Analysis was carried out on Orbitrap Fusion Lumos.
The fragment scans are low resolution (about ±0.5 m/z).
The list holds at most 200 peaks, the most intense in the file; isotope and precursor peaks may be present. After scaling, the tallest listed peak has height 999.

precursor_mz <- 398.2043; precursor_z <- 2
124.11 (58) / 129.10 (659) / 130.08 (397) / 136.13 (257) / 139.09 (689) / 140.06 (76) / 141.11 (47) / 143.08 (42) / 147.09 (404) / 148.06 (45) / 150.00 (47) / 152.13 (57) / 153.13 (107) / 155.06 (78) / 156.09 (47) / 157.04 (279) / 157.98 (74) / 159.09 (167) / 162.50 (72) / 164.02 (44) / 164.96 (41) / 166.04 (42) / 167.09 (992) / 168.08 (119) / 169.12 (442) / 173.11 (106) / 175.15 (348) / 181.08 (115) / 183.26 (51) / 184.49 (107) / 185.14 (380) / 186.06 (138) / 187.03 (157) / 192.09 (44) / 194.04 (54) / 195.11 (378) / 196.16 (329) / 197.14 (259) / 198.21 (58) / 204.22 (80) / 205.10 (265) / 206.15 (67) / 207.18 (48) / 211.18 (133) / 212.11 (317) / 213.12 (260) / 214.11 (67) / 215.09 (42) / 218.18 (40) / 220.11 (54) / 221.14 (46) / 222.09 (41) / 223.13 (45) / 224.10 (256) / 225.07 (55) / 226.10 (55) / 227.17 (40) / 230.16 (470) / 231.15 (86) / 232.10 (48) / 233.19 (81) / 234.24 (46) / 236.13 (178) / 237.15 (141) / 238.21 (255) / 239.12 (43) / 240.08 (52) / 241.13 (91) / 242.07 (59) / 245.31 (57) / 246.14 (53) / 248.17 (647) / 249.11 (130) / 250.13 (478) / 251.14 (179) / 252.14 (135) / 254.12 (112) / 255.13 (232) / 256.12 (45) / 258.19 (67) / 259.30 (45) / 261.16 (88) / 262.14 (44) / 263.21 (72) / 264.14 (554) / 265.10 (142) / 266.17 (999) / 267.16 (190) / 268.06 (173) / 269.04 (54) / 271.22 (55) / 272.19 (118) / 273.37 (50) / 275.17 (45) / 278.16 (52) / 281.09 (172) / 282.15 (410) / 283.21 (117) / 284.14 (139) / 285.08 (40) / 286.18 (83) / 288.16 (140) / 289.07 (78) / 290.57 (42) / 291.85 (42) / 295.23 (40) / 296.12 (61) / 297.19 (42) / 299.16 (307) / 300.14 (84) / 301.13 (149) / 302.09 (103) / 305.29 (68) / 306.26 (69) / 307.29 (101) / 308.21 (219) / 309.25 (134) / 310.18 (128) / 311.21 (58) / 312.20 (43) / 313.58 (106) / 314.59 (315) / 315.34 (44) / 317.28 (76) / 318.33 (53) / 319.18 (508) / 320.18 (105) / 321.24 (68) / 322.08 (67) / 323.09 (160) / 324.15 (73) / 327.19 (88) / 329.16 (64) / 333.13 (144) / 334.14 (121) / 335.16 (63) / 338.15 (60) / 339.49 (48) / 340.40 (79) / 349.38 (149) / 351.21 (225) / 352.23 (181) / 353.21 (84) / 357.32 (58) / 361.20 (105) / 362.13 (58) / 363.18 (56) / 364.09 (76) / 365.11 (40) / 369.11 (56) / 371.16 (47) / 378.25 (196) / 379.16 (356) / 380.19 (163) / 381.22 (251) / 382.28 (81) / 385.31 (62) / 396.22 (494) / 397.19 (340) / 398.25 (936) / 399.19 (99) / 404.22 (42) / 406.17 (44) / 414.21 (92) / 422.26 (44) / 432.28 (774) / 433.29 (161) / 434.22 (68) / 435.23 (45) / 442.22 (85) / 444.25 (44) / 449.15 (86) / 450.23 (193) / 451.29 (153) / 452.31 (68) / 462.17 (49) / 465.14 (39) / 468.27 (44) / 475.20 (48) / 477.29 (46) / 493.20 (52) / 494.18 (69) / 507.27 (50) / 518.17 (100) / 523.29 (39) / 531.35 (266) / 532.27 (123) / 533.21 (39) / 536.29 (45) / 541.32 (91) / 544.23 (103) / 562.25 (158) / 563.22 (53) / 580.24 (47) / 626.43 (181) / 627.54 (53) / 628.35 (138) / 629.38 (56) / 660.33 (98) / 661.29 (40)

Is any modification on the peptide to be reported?
Yes. Reportable: phosphorylation on S1.

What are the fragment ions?
147.09	y1+
248.17	y2+
319.18	y3+
432.28	y4+
531.35	y5+
628.35	y6+
364.09	b3+
477.29	b4+
129.10	y1-H2O+
167.09	b2-H3PO4+
379.16	b4-H3PO4+
450.23	b5-H3PO4+
266.17	b3-H3PO4+ or y5++
433.29	y4+ isotope
532.27	y5+ isotope
629.38	y6+ isotope

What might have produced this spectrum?
S(ph)PVLATK - very high, 99%

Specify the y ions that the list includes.
y1, y2, y3, y4, y5 and y6.

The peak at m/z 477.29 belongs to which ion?
The peak at m/z 477.29 comes from b4+, that is, the first 4 residues (SPVL), charge 1+.